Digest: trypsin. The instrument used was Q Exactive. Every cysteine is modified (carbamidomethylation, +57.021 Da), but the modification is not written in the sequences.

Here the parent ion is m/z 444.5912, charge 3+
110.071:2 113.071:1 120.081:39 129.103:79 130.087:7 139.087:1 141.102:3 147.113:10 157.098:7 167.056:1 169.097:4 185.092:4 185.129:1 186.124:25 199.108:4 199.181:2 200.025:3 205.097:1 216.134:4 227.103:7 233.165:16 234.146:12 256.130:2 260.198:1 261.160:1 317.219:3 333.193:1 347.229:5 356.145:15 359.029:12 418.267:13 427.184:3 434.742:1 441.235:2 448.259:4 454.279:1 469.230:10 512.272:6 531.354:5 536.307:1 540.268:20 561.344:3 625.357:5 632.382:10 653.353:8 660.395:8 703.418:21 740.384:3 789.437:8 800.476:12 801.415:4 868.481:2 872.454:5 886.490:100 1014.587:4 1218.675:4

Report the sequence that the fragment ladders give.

Precursor: m/z 444.5912; charge: 3+; neutral mass: 1330.752 Da.

y ladder as read from the C-terminus, with water plus a proton (19.018) as the base:
y1 147.113: +128.095 = K
y2 234.146: +87.033 = S
y3 347.229: +113.083 = L/I
y4 418.267: +71.038 = A
y5 531.354: +113.087 = L/I
y6 660.395: +129.041 = E
y7 789.437: +129.042 = E
y8 886.490: +97.053 = P
y9 1014.587: +128.097 = K
y11 1218.675: +204.088 = a gap, perhaps F + G
What remains between the final y ion and the whole peptide (MH+)? 113.08 = L/I

Reading the b ions from the N-terminus, with a proton (1.007) as the start:
b2 261.160: +260.153 = a gap, perhaps F + L/I
b(n) 801.415: +540.255 = an unassigned stretch

Across the two ladders, b 261.160 to the complement of y 1218.675: 147.07 = F
Across the two ladders, b 261.160 to the complement of y 1014.587: 57.02 = G

Peptide: LFGKPEEIALSK | calculated mass: 1330.750 Da. The ladders do not distinguish L from I.

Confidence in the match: 0.99
Peak labels:
- y8, 886.490
- y1-H2O, 129.103
- immonium F, 120.081
- int(GK), 186.124
- int(PEEIA), 540.268
- a2, 233.165
- int(PEE), 356.145
- y4, 418.267
- y2, 234.146
- y1, 147.113
- int(PEEI), 469.230
- y7, 789.437
- int(PEEIAL), 653.353
- y6, 660.395
- y1-NH3, 130.087
- int(PE), 227.103
- y3, 347.229
- y5, 531.354
- y11, 1218.675
- b7, 801.415
- int(PE-CO), 199.108
- y9, 1014.587
- y2-H2O, 216.134
- y8-H2O, 868.481
- int(IA), 185.129
- int(FGK), 333.193
- y10++, 536.307
- int(FG), 205.097
- b2, 261.160
- y8-H2O++, 434.742
Probable co-eluting peptide: SPAAIMGLK (2+, m/z 444.26): b2 185.092, b3 256.130, y2 260.198, y3 317.219, y4 448.259, y5 561.344, y6 632.382, y7 703.418, y8 800.476